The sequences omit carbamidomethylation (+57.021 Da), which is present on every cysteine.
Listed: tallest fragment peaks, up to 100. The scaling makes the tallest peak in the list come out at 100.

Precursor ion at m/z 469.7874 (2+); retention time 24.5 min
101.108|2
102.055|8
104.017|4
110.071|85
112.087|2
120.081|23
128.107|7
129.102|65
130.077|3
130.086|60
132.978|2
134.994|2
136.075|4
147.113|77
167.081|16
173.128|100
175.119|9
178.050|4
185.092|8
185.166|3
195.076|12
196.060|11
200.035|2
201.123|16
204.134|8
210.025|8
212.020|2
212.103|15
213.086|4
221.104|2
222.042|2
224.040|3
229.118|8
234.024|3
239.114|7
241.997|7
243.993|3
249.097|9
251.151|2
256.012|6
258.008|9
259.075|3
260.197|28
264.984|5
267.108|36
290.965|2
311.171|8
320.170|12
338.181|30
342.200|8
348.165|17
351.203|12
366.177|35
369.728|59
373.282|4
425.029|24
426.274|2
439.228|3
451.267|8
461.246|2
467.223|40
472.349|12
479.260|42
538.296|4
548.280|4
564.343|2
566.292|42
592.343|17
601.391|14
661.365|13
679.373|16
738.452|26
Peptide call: SIHEVILK
Probability correct: 0.99
Modified residues: none
Calculated monoisotopic mass: 937.5597 Da
Matched intensity: 77%
Bonds covered: 7 of 7
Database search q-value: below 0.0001
Species: Homo sapiens
Observed mass: 937.560 Da
Fragment annotation: 147.113 is y1; 260.197 is y2; 373.282 is y3; 472.349 is y4; 601.391 is y5; 738.452 is y6; 369.728 is y6²⁺; 426.274 is y7²⁺; 201.123 is b2; 338.181 is b3; 467.223 is b4; 566.292 is b5; 679.373 is b6; 129.102 is y1-H2O; 130.086 is y1-NH3; 320.170 is b3-H2O; 548.280 is b5-H2O; 661.365 is b6-H2O; 173.128 is a2; 439.228 is a4; 538.296 is a5; 229.118 is int(EV); 239.114 is int(HE-CO); 249.097 is int(HE-H2O); 251.151 is int(IH); 267.108 is int(HE); 342.200 is int(EVI); 348.165 is int(HEV-H2O); 366.177 is int(HEV); 479.260 is int(IHEV); 101.108 is imm K; 102.055 is imm E; 110.071 is imm H

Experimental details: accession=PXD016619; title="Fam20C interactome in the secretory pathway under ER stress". Source organism: Homo sapiens. Conditions of this sample: strain: HepG2; material: cells; genotype: FLAG-tagged Fam20C overexpression; extract: anti-FLAG immunoprecipitation, in-gel digest. Protease: trypsin. These are HCD spectra acquired on Q Exactive.